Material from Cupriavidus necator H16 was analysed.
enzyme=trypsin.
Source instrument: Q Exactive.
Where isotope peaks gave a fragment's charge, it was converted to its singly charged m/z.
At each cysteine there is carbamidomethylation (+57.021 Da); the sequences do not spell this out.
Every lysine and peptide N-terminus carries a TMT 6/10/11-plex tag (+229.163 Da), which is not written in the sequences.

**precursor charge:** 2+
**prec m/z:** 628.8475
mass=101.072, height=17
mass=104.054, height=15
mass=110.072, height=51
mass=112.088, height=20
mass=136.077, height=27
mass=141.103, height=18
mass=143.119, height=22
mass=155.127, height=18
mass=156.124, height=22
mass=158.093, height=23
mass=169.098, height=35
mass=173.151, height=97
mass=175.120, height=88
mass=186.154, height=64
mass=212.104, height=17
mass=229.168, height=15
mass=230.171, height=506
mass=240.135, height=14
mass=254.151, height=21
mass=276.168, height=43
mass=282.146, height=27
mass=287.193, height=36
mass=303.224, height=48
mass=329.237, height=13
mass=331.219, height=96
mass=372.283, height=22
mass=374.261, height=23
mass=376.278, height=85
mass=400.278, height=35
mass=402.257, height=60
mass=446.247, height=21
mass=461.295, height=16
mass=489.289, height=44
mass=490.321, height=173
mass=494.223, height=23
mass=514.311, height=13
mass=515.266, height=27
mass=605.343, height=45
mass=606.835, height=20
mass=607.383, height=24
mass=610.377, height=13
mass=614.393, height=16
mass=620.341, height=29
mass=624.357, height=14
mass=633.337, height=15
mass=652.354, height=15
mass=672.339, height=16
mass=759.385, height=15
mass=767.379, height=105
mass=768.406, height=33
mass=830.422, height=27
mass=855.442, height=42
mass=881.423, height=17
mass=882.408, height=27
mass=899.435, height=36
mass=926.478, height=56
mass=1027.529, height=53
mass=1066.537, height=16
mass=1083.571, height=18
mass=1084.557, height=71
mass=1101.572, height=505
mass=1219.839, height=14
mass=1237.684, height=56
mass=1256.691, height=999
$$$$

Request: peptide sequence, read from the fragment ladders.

The 2+ precursor at m/z 628.8475 corresponds to a neutral mass of 1255.680 Da.

y ladder (C-terminus first), start = water + proton (19.018):
y1 376.278: +357.260 = K(+229.16)
y2 490.321: +114.043 = N
y3 605.343: +115.022 = D
y4 768.406: +163.063 = Y
y5 855.442: +87.036 = S
y6 926.478: +71.036 = A
From the last y ion to the whole peptide (MH+): 330.21 = T with the terminal +229.16

b-ion series, N-terminus onward, starting at 1.007 (a proton):
b1 331.219: +330.212 = T with the terminal +229.16
b2 402.257: +71.038 = A
b3 489.289: +87.032 = S
b4 652.354: +163.065 = Y
b5 767.379: +115.025 = D
b6 881.423: +114.044 = N
What remains between the final b ion and the whole peptide (MH+, less water)? 357.25 = K(+229.16)

So the match is TASYDNK, and its mass works out to 1255.681 Da.

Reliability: 99%
Annotated peaks:
376.278: y(1)
490.321: y(2)
605.343: y(3)
768.406: y(4)
855.442: y(5)
926.478: y(6)
331.219: b(1)
402.257: b(2)
489.289: b(3)
652.354: b(4)
767.379: b(5)
881.423: b(6)
303.224: a(1)
374.261: a(2)
461.295: a(3)
624.357: a(4)
620.341: prec-NH3²⁺
1256.691: prec
136.077: immonium Y
230.171: tag ion